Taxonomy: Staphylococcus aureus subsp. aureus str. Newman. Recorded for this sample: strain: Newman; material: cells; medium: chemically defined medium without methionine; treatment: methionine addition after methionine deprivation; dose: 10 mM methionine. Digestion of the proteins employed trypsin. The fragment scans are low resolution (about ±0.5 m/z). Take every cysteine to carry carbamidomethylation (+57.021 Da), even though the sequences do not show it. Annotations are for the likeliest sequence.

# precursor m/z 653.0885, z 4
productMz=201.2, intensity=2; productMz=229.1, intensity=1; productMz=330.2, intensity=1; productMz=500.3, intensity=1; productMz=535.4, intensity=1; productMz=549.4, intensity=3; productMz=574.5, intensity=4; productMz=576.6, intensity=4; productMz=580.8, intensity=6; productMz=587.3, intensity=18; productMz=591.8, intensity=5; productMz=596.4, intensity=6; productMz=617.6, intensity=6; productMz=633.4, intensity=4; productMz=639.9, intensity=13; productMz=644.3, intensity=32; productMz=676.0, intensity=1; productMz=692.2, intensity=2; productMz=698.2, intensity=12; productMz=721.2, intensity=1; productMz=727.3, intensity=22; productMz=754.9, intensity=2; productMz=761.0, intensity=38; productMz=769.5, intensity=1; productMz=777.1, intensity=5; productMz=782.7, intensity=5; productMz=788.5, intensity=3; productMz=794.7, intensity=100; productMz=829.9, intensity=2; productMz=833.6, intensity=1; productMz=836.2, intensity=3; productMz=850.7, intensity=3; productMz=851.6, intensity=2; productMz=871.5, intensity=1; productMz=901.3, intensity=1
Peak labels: 549.4 y4, 574.5 y14^3, 617.6 y15^3 +E, 698.2 y17^3 +EI, 727.3 y18^3 +S, 761.0 y19^3 +T, 794.7 y20^3 +T, 644.3 y5-H2O, 201.2 a2
Ranking: {"DLTTSEIEEQIKSSKEELFNLR": "strong"}
Theoretical neutral mass: 2608.3232 Da
Bonds covered: 7 of 21
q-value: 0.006
Organism: Staphylococcus aureus
Measured neutral mass: 2608.325 Da